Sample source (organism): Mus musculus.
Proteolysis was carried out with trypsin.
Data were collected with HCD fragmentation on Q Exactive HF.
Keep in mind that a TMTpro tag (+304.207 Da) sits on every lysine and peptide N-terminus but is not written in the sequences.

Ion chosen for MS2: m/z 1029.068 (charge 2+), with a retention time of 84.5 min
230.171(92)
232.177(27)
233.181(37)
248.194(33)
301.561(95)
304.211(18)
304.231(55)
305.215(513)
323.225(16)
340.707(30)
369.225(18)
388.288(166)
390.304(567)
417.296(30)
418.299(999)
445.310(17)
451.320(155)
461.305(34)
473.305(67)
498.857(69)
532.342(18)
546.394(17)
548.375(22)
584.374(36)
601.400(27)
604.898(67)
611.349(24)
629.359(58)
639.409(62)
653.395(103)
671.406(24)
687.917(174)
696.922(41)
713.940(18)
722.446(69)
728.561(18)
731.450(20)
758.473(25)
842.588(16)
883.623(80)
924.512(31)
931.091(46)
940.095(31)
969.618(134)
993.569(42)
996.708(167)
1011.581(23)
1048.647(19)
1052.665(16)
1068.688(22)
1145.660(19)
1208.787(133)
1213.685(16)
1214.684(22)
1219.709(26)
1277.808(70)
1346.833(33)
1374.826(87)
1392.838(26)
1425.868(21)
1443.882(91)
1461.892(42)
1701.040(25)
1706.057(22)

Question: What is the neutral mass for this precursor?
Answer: The neutral mass is 2056.121 Da, from (m/z − 1.00728) × 2.

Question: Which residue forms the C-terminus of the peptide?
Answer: It is lysine (K).

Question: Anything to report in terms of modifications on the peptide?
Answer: Yes (phosphorylation on S3 and phosphorylation on S4).

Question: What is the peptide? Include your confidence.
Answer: IPS[Phospho]S[Phospho]PDLKK
Posterior probability: 99%

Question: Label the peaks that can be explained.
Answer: intact tag = 305.215 | a1+ = 390.304 | b1+ = 418.299 | y1+ = 451.320 | internal LK = 546.394 | b3-H3PO4+ = 584.374 | y5++ = 604.898 | y6-H3PO4++ = 639.409 | internal PDLK = 758.473 | y2+ = 883.623 | y3+ = 996.708 | y5+ = 1208.787 | y6-H3PO4+ = 1277.808